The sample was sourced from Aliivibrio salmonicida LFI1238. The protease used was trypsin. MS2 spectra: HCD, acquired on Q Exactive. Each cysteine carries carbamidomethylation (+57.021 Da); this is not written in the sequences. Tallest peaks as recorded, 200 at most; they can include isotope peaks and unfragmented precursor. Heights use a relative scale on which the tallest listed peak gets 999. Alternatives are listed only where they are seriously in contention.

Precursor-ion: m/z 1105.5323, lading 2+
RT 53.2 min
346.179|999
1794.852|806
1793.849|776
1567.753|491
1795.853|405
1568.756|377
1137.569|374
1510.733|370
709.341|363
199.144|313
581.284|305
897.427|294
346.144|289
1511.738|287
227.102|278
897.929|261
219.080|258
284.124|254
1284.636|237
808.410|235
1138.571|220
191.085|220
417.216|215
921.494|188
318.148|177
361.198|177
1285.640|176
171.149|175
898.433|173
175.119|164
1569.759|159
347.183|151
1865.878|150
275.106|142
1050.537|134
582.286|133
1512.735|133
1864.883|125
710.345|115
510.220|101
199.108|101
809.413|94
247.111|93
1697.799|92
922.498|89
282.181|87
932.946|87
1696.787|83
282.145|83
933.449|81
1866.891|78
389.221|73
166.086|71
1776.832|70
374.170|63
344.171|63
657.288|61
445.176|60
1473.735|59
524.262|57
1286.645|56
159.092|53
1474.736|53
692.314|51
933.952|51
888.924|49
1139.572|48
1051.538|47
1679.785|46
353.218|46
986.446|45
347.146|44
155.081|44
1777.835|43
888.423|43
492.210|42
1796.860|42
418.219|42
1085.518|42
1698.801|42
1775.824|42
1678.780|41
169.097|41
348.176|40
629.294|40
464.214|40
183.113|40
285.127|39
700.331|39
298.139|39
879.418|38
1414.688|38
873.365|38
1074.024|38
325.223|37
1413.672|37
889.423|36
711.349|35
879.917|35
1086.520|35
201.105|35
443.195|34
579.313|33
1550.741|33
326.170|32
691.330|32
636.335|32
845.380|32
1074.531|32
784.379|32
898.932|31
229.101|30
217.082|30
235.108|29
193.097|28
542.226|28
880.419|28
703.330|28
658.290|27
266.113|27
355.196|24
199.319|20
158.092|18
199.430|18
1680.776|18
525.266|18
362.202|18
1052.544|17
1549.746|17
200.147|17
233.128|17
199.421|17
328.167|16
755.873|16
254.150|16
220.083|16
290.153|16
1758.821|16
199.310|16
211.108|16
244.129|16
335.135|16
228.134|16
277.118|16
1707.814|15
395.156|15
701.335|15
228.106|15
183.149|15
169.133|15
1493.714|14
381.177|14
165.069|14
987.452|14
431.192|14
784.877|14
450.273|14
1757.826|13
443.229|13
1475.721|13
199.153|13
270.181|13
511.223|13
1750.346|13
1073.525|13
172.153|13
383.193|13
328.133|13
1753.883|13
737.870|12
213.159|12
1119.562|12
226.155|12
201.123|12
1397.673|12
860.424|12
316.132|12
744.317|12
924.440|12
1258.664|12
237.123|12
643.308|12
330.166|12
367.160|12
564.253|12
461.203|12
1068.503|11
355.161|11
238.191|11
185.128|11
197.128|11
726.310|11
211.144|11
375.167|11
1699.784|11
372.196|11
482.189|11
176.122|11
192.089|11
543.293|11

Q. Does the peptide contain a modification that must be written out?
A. Yes - oxidation on M3.

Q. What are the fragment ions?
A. 175.12 [y1], 361.20 [y2], 524.26 [y3], 581.28 [y4], 709.34 [y5], 808.41 [y6], 921.49 [y7], 1050.54 [y8], 1137.57 [y9], 1284.64 [y10], 1413.67 [y11], 1510.73 [y12], 755.87 [y12(2+)], 1567.75 [y13], 784.38 [y13(2+)], 1696.79 [y14], 1793.85 [y15], 897.43 [y15(2+)], 1864.88 [y16], 932.95 [y16(2+)], 199.14 [b2], 346.18 [b3], 417.22 [b4], 643.31 [b6], 700.33 [b7], 158.09 [y1-17], 344.17 [y2-17], 564.25 [y4-17], 692.31 [y5-17], 1119.56 [y9-18], 1493.71 [y12-17], 1549.75 [y13-18], 1678.78 [y14-18], 1775.82 [y15-18], 1776.83 [y15-17], 888.42 [y15-18(2+)], 924.44 [y16-17(2+)], 282.18 [b3-64], 328.17 [b3-18], 353.22 [b4-64], 450.27 [b5-64], 579.31 [b6-64], 636.34 [b7-64], 171.15 [a2], 389.22 [a4], 155.08 [internal GP], 169.10 [internal AP], 191.09 [internal M[+15.9949]A-28], 199.11 [internal PE-28], 213.16 [internal LV], 217.08 [internal SE], 219.08 [internal M[+15.9949]A], 227.10 [internal PE], 228.13 [internal VQ], 235.11 [internal FS], 247.11 [internal VM[+15.9949]], 266.11 [internal PEG-18], 277.12 [internal EF], 284.12 [internal PEG], 298.14 [internal APE], 316.13 [internal M[+15.9949]AP], 318.15 [internal VM[+15.9949]A], 330.17 [internal SEL], 355.16 [internal APEG], 374.17 [internal PEF], 381.18 [internal PEGP], 431.19 [internal GPEF], 445.18 [internal M[+15.9949]APE], 461.20 [internal PEFS], 510.22 [internal PEGPE], 657.29 [internal PEGPEF], 703.33 [internal PEFSEL], 159.09 [Imm-W], 172.15 [a2 iso1], 176.12 [y1 iso1], 192.09 [internal M[+15.9949]A-28 iso1], 220.08 [internal M[+15.9949]A iso1], 228.11 [internal PE iso1], 285.13 [internal PEG iso1], 347.18 [b3 iso1], 362.20 [y2 iso1], 418.22 [b4 iso1], 511.22 [internal PEGPE iso1], 525.27 [y3 iso1], 582.29 [y4 iso1], 658.29 [internal PEGPEF iso1], 701.34 [b7 iso1], 710.35 [y5 iso1], 711.35 [y5 iso2], 784.88 [y13(2+) iso1], 809.41 [y6 iso1], 888.92 [y15-18(2+) iso1], 889.42 [y15-18(2+) iso2], 897.93 [y15(2+) iso1], 898.43 [y15(2+) iso2], 898.93 [y15(2+) iso3], 922.50 [y7 iso1], 933.45 [y16(2+) iso1], 933.95 [y16(2+) iso2], 1051.54 [y8 iso1], 1052.54 [y8 iso2], 1138.57 [y9 iso1], 1139.57 [y9 iso2], 1285.64 [y10 iso1], 1286.65 [y10 iso2], 1511.74 [y12 iso1], 1512.74 [y12 iso2], 1568.76 [y13 iso1], 1569.76 [y13 iso2], 1679.79 [y14-18 iso1], 1680.78 [y14-18 iso2], 1697.80 [y14 iso1], 1698.80 [y14 iso2], 1777.84 [y15-17 iso1], 1794.85 [y15 iso1], 1795.85 [y15 iso2], 1796.86 [y15 iso3], 1865.88 [y16 iso1], 1866.89 [y16 iso2]

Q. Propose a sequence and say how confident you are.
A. VVM[+15.9949]APEGPEFSELVQGYWR 0.99

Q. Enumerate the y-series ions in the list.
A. y1, y2, y3, y4, y5, y6, y7, y8, y9, y10, y11, y12, y13, y14, y15 and y16.

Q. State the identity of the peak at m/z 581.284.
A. Ion: y4. m/z: 581.284. Corresponds to the last 4 residues (GYWR), charge 1+.

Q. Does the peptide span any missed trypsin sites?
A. The peptide contains none.

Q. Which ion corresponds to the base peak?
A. You are looking at b3 at m/z 346.179, which corresponds to the first 3 residues (VVM), charge 1+.